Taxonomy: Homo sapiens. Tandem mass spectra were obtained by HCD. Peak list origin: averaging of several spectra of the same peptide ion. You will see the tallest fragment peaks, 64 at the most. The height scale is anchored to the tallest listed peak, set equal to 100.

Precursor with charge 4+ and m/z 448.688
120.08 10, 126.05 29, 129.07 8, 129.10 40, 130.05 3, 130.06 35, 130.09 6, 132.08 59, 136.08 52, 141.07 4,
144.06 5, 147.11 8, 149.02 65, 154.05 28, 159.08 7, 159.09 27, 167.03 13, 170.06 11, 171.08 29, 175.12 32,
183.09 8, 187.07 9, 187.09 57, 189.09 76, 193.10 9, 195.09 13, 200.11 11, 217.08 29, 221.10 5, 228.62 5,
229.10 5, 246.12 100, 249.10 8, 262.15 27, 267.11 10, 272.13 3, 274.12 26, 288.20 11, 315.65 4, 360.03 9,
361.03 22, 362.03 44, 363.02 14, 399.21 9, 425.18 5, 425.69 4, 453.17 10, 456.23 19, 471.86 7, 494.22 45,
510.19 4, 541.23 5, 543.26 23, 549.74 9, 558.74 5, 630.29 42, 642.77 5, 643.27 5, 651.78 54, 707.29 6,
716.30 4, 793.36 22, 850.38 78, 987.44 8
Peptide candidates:
- SWSEGEEHGYSSGHSR, 99%
Calculated monoisotopic mass: 1790.7245 Da
Bonds covered: 13 of 15
Protein: Filaggrin-2 (FLG2, Q5D862)
Position in protein: 133-148
Species: Homo sapiens
Residues whose order the peaks leave open: S1-W2, G5-E6
Fragment assignments:
175.12	y1 +R
262.15	y2 +S
399.21	y3 +H
200.11	y3++
456.23	y4 +G
228.62	y4++
543.26	y5 +S
272.13	y5++
630.29	y6 +S
315.65	y6++
793.36	y7 +Y
850.38	y8 +G
425.69	y8++
987.44	y9 +H
494.22	y9++
558.74	y10++ +E
651.78	y12++ +GE
716.30	y13++ +E
274.12	b2 +SW
549.74	y10-H2O++
642.77	y12-H2O++
707.29	y13-H2O++
246.12	a2
159.08	int. EG-CO
187.07	int. EG
189.09	int. SE-CO
195.09	int. HG
217.08	int. SE
249.10	int. EH-H2O
267.11	int. EH
453.17	int. GEEH
136.08	Y immonium
159.09	W immonium
643.27	y12-H2O++ iso1